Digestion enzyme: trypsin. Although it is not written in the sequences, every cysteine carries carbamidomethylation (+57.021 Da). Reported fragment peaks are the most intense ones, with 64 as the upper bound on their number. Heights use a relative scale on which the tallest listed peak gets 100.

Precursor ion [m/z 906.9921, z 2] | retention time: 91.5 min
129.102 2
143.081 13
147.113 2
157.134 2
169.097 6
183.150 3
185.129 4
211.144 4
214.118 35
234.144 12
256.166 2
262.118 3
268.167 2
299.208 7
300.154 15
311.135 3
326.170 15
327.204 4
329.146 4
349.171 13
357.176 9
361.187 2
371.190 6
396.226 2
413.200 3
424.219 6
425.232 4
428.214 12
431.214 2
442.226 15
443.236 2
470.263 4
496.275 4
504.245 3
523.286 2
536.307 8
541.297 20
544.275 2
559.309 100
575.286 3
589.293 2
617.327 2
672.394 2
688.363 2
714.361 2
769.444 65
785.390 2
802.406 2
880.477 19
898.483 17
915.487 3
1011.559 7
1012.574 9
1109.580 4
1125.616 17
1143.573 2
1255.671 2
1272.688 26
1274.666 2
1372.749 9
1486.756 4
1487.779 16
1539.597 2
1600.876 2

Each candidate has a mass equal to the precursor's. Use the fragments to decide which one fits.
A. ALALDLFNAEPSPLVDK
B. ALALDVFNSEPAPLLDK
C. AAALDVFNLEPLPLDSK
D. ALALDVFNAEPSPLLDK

Which one? C, AAALDVFNLEPLPLDSK. Ion matches (b and y): 3 for A, 3 for B, 19 for C and 7 for D.

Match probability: 99%
Assigned peaks: y5 (559.309), y7 (769.444), b3 (214.118), y11 (1272.688), b6 (541.297), y8-H2O (880.477), y10 (1125.616), y8 (898.483), ALD internal (300.154), b5 (442.226), PLD internal (326.170), y3 (349.171), b2 (143.081), y2 (234.144), NLE internal (357.176), PLPLD internal (536.307), y9 (1011.559), a4 (299.208), b5-H2O (424.219), AALD internal (371.190), AL internal (185.129), b4 (327.204), y13 (1486.756), PL internal (211.144), FNLE internal (504.245), b9 (915.487), PLDS internal (413.200), PL-CO internal (183.150), FN internal (262.118), b8-NH3 (785.390), b6-H2O (523.286), b8 (802.406), y1 (147.113), y11-NH3 (1255.671), AL-CO internal (157.134), y6 (672.394), b7 (688.363), y1-H2O (129.102), VFN internal (361.187), AAL internal (256.166)